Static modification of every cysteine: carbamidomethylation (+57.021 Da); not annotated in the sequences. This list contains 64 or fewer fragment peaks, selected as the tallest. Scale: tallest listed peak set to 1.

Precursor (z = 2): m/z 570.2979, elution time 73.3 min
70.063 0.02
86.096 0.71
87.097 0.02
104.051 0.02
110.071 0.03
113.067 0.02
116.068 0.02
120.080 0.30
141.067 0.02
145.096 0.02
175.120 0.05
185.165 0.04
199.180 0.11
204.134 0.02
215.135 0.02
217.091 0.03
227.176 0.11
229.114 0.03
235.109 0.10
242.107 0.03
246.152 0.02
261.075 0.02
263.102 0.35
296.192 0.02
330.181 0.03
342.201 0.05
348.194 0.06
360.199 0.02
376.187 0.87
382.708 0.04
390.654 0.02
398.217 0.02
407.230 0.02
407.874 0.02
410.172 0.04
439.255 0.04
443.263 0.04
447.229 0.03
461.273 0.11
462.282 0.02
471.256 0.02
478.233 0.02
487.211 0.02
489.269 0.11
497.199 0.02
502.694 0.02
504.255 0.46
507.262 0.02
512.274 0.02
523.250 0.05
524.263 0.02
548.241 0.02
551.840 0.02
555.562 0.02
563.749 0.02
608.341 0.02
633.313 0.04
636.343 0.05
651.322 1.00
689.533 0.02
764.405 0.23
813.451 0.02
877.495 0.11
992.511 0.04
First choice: FDLIFGSNAR
Assignment confidence: 0.99
Mods: none; Monoisotopic mass: 1138.5771 Da; Precursor error: +3.6 ppm; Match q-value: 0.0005; Observed mass: 1138.581 Da; Residues the ladder does not order: none
Ion assignments: 175.120: y1 +R, 246.152: y2 +A, 360.199: y3 +N, 447.229: y4 +S, 504.255: y5 +G, 651.322: y6 +F, 764.405: y7 +I, 382.708: y7(2+), 877.495: y8 +L, 439.255: y8(2+), 992.511: y9 +D, 263.102: b2 +FD, 376.187: b3 +L, 489.269: b4 +I, 636.343: b5 +F, 633.313: y6-H2O, 471.256: b4-H2O, 235.109: a2, 348.194: a3, 461.273: a4, 608.341: a5, 199.180: LI-CO internal, 227.176: LI internal, 342.201: DLI internal, 86.096: imm. L/I, 120.080: imm. F

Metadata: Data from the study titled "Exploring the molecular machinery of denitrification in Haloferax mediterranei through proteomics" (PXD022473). The sample was prepared from Haloferax mediterranei ATCC 33500. Recorded for this sample: strain: R-4 (ATCC 33500); material: membrane fraction (detergent micelles); genotype: wild type; treatment: anaerobic with 50 mM nitrate (denitrifying); time: 6 days anaerobic incubation; medium: 20% salt water with 0.5% yeast extract; extract: Triton X-100 solubilised membrane proteins; method: reversed-phase peptide LC, positive ESI QTOF, Auto MS/MS. For digestion, trypsin was used. Which fragmentation method? CID.